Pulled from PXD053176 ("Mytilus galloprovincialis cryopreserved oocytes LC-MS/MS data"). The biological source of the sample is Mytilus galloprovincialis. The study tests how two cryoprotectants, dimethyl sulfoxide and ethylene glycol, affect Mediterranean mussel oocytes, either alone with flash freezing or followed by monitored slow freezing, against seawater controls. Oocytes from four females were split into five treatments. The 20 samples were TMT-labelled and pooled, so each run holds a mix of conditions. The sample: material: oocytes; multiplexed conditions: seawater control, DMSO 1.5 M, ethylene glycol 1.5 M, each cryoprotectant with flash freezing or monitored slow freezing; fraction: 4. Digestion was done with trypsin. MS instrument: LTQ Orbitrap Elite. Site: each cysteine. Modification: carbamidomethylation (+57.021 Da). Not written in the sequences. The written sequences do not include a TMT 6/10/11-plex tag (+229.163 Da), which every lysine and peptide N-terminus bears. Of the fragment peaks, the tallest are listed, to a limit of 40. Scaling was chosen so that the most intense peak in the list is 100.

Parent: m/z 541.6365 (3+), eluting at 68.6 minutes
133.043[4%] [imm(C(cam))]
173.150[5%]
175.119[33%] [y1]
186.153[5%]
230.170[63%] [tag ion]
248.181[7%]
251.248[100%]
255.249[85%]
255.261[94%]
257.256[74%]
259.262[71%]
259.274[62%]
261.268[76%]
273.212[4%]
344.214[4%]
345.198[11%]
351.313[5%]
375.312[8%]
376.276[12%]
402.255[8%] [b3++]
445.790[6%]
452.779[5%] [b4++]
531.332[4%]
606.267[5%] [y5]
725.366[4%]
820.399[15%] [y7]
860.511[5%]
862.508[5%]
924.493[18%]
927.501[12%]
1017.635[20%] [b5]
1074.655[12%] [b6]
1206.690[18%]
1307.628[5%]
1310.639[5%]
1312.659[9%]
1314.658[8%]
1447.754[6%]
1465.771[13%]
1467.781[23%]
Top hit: TKDTLGCVDR (confidence 90%)
Mods: only the fixed ones
Theoretical neutral mass: 1621.8863 Da
Explained intensity: 18%
Bond coverage: 5 of 9